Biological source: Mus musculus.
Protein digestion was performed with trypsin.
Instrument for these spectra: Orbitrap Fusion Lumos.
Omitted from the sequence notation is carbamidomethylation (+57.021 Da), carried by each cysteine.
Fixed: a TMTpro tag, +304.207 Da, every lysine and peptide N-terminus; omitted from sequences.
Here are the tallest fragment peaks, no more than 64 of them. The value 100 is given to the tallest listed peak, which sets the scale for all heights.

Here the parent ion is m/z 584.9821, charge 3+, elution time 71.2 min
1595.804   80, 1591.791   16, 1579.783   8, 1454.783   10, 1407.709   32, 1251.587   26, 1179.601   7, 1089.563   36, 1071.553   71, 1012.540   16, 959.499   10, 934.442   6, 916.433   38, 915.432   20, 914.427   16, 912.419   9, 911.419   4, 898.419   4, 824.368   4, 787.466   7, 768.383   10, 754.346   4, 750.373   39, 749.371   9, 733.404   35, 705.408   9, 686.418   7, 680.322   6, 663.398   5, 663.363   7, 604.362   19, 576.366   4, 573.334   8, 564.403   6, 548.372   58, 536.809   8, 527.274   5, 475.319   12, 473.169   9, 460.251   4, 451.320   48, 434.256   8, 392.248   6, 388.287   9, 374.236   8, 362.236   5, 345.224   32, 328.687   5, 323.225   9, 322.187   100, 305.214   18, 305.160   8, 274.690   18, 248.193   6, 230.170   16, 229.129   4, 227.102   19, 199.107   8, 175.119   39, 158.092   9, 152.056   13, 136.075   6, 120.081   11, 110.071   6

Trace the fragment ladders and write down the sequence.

The precursor at m/z 584.9821, charge 3+, has a neutral mass of 1751.924 Da.

Starting from water plus a proton (19.018), the y series reads from the C-terminus:
y1 451.320: +432.302 = K(+304.21)
y2 548.372: +97.052 = P
y3 663.398: +115.026 = D
The gap from the last y ion to the whole peptide (MH+) is 1089.53, which corresponds to a gap, left open

Reading the b ions from the N-terminus, with a proton (1.007) as the start:
b1 362.236: +361.229 = G with the terminal +304.21
b2 475.319: +113.083 = L/I
b3 604.362: +129.043 = E
b4 733.404: +129.042 = E
b6 959.499: +226.095 = a gap consistent with E + P

Between the cleavages of b 959.499 and y 663.398, by the precursor mass: 131.04 = M

The steps fix GLEE(226.095 Da)MDPK, where a mass stands for residues that they leave open. L stands for leucine or isoleucine, which have the same mass.

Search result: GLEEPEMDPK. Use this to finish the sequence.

226.095: PE, 226.095 by calculation
Peptide mass: 1751.926 Da (calculated).

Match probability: 0.99
What each peak is:
274.69	y2²⁺
305.21	whole tag
362.24	b1
451.32	y1
475.32	b2
548.37	y2
576.37	a3
604.36	b3
663.40	y3
705.41	a4
733.40	b4
959.50	b6